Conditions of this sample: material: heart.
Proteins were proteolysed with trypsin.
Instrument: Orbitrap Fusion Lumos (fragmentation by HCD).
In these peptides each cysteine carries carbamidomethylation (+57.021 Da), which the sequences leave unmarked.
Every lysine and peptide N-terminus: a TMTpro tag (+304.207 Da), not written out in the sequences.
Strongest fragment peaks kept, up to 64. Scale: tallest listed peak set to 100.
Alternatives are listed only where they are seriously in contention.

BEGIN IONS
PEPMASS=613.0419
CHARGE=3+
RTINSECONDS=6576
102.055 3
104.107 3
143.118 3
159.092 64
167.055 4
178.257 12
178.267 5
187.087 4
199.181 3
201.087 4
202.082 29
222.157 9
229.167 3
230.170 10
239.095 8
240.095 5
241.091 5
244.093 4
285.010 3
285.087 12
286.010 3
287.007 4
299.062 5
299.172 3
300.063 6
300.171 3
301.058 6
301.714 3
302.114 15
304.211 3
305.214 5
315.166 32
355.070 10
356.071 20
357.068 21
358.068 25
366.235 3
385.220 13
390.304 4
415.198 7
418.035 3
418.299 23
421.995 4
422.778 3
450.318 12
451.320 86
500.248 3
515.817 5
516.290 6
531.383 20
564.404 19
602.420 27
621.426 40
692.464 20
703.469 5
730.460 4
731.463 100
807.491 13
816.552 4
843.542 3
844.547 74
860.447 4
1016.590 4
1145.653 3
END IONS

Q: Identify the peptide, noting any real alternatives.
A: IIAELWDAGIK (very high, 99%)

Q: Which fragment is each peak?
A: {"y1": 451.320, "y2": 564.404, "y3": 621.426, "y4": 692.464, "y5": 807.491, "b1": 418.299, "b2": 531.383, "b3": 602.420, "b4": 731.463, "b5": 844.547, "b7": 1145.653, "a1": 390.304, "a4": 703.469, "a5": 816.552, "AE internal": 201.087, "DAG internal": 244.093, "LW internal": 300.171, "WD internal": 302.114, "LWD internal": 415.198, "AELW internal": 500.248, "Imm-E": 102.055, "Imm-W": 159.092, "tag ion": 305.214}

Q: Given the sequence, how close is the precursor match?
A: The expected m/z is 613.0408, making the error +1.8 ppm.

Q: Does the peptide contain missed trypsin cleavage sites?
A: Zero missed sites.

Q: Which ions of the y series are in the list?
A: y1, y2, y3, y4 and y5.

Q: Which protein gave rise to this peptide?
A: Histidine--tRNA ligase, mitochondrial (Hars2, Q99KK9), residues 427 to 437.